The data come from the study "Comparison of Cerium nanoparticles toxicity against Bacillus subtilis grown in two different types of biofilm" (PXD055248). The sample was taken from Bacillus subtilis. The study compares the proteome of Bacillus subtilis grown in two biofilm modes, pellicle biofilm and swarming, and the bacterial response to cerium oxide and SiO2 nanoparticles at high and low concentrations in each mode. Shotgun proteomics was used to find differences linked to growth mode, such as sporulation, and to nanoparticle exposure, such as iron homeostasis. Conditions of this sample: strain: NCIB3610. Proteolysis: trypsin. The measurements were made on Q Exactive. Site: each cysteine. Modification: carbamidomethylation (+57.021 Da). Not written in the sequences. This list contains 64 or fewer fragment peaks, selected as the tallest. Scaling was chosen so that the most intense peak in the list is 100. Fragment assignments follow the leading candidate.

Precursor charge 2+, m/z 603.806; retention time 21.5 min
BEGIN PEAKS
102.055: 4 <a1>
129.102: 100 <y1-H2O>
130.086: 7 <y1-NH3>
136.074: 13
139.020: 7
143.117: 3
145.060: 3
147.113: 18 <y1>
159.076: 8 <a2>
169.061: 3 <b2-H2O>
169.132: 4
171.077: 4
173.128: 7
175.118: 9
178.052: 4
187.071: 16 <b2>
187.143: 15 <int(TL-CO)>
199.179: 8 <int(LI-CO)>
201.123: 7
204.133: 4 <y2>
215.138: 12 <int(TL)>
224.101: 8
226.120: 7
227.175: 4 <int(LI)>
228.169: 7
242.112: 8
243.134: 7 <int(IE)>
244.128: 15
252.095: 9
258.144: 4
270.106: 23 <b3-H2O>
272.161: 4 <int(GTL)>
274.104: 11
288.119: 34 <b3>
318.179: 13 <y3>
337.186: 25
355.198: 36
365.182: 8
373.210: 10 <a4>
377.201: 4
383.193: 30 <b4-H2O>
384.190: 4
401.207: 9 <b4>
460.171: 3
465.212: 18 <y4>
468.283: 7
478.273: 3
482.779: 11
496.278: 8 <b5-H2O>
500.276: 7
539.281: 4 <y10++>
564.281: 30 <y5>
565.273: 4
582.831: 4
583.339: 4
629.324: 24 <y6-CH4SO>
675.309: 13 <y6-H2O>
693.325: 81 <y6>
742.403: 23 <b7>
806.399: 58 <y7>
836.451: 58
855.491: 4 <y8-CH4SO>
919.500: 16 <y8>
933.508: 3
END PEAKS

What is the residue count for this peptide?
The peptide is 11 residues long.

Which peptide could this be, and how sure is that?
- EGTLIEVM(+15.99)NGK	99%

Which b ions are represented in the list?
b2, b3, b4 and b7.